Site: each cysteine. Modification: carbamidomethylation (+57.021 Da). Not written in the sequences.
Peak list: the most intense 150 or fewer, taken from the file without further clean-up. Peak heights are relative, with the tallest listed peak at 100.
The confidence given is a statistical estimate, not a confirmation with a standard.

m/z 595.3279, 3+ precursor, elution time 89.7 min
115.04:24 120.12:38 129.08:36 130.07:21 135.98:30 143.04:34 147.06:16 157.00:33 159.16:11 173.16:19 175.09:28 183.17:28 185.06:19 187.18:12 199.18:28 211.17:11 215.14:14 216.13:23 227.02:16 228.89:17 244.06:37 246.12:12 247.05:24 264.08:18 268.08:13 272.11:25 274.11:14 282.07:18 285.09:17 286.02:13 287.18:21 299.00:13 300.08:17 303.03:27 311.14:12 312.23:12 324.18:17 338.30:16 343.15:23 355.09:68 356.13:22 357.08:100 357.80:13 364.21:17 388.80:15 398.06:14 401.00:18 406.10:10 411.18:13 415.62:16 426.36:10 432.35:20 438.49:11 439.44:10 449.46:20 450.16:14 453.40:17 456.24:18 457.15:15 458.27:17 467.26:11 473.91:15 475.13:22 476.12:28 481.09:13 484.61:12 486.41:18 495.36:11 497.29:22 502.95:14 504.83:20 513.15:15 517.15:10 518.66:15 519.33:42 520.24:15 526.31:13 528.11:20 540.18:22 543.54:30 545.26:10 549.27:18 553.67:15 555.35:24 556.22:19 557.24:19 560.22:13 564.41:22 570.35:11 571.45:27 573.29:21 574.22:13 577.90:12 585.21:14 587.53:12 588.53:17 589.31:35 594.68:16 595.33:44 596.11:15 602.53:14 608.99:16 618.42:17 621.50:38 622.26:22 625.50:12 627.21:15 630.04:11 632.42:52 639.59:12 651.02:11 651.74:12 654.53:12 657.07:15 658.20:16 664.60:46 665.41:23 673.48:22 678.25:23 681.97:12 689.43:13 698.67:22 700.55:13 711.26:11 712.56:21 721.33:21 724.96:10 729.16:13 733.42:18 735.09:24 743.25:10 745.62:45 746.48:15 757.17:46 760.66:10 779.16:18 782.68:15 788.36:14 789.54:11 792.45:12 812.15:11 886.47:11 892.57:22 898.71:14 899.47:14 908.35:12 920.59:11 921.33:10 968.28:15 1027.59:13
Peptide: AAEALLEGHFILSSGLR
Posterior probability: 99%
Modified residues: none | Theoretical neutral mass: 1782.9628 Da | Mass error: -0.5 ppm | Backbone bonds with an ion: 11 of 16 | Protein match: Orotate phosphoribosyltransferase (pyrE, A0A7Y7QY88) | Location: 12-28
Fragment assignments: 632.42: y6; 664.60: y12^2; 757.17: y14^2; 745.62: y7; 519.33: y5; 120.12: imm. F; 244.06: a3; 589.31: precursor-H2O^3; 143.04: b2; 543.54: y10^2; 175.09: y1; 272.11: b3; 343.15: b4; 892.57: y8; 432.35: y4; 456.24: b5; 746.48: y7 13C

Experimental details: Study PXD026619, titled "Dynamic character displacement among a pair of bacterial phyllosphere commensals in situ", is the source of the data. Species in the dataset: Rhizobium sp. Leaf68 and Sphingomonas sp. Leaf257. enzyme=trypsin. The instrument in this experiment was Orbitrap Fusion; ions were fragmented by HCD. Fragment tolerance: 0.5 m/z.